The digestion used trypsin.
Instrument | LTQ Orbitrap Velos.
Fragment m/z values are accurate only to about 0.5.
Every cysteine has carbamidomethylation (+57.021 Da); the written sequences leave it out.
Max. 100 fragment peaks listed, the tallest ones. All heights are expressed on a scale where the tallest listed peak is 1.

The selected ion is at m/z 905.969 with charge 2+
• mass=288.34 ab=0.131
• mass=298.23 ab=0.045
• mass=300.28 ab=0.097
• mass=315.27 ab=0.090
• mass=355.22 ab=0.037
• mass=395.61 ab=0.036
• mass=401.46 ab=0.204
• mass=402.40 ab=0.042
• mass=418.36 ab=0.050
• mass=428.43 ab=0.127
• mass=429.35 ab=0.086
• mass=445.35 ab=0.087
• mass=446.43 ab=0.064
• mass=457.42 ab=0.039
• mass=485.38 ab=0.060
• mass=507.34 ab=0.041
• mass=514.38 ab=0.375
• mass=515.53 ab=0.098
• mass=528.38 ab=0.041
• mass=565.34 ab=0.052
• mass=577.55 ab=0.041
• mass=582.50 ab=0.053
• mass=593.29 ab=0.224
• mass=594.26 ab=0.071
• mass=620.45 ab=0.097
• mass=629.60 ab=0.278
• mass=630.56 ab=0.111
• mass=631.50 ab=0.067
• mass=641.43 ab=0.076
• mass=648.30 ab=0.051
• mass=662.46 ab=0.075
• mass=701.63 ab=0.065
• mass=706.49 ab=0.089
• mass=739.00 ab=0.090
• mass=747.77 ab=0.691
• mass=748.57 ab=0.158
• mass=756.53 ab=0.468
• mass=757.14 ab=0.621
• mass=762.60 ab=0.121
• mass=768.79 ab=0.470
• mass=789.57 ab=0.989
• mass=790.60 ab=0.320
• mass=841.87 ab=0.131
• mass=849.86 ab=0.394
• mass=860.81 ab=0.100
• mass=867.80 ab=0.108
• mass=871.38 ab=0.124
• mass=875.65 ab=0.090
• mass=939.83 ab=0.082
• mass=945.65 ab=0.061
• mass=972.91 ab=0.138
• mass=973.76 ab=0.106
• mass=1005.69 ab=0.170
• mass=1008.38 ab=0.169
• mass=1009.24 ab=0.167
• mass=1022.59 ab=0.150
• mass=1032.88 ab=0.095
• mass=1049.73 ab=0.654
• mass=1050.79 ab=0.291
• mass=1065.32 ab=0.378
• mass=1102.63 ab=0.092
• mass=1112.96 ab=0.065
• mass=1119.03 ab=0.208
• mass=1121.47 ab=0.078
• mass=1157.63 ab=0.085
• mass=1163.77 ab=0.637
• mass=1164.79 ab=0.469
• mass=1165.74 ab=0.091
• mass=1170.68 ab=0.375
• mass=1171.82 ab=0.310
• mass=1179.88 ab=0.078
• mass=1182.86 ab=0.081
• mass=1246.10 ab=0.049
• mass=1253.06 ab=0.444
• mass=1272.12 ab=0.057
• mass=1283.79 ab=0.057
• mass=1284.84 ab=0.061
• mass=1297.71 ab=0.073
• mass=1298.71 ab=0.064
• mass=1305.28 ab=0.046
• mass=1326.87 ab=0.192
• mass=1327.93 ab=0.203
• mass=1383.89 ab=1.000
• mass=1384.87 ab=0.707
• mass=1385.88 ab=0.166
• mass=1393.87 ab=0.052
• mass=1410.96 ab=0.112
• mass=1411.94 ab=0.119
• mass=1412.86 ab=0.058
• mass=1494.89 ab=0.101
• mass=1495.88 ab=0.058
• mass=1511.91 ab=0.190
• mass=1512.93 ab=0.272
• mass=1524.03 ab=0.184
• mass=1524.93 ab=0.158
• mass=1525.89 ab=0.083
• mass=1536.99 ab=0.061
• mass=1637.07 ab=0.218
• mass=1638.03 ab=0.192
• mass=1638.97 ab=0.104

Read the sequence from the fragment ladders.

With a charge of 2+, the precursor at m/z 905.969 amounts to 1809.923 Da as a neutral molecule.

y-ion ladder, read starting at the C-terminus, from H2O plus a proton (19.018):
y2 288.34: +269.32 = a gap (could be L/I + R, in either order)
y3 401.46: +113.12 = L/I
y4 514.38: +112.92 = L/I
y5 629.60: +115.22 = D
y6 789.57: +159.97 = C(+57.02)
y8 1049.73: +260.16 = a gap (could be E + M, or F + L/I, or L/I + M(+15.99), or P + Y, in either order)
y9 1163.77: +114.04 = N
y10 1326.87: +163.10 = Y
y11 1383.89: +57.02 = G
y12 1511.91: +128.02 = K/Q
What remains between the final y ion and the whole peptide (MH+)? 299.02 = a gap (could be L/I + W, in either order)

b series read N-terminus first; origin at a proton (1.007):
b2 300.28: +299.27 = a gap (could be L/I + W, in either order)
b3 428.43: +128.15 = K/Q
b4 485.38: +56.95 = G
b6 762.60: +277.22 = a gap (could be N + Y, in either order)
b8 1022.59: +259.99 = a gap (could be E + M, or F + L/I, or L/I + M(+15.99), or P + Y, in either order)
b10 1297.71: +275.12 = a gap (could be C(+57.02) + D, or F + K/Q, or K/Q + M(+15.99), in either order)
b 1637.07: +339.36 = a stretch that the mass alone does not identify
From: last b ion; to: whole peptide (MH+ - H2O); difference: 155.85 = R

Across the two ladders, b 1637.07 to the complement of y 288.34: 113.47 = L/I

Putting the steps together: [gap 299.27](K/Q)GYN[gap 259.99]CDLLLR. This is not a full sequence. Read L as L or I.

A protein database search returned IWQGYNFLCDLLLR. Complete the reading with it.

IW weighs 299.163, for the gap of 299.27.
FL weighs 260.152, for the gap of 259.99.
The peptide's calculated mass is 1809.924 Da.

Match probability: 99%
Fragment ions:
1383.89: y11
789.57: y6
1384.87: y11 isotope
1049.73: y8
1163.77: y9
1164.79: y9 isotope
756.53: y12++
849.86: y13++
514.38: y4
790.60: y6 isotope
1050.79: y8 isotope
629.60: y5
1637.07: b13
401.46: y3
1638.03: b13 isotope
1326.87: y10
1511.91: y12
1005.69: b8-NH3
1022.59: b8
288.34: y2
428.43: b3
762.60: b6
630.56: y5 isotope
1494.89: y12-NH3
515.53: y4 isotope
620.45: a5
300.28: b2
1297.71: b10
1298.71: b10 isotope
485.38: b4
582.50: y9++
1393.87: b11-NH3
402.40: y3 isotope
457.42: a4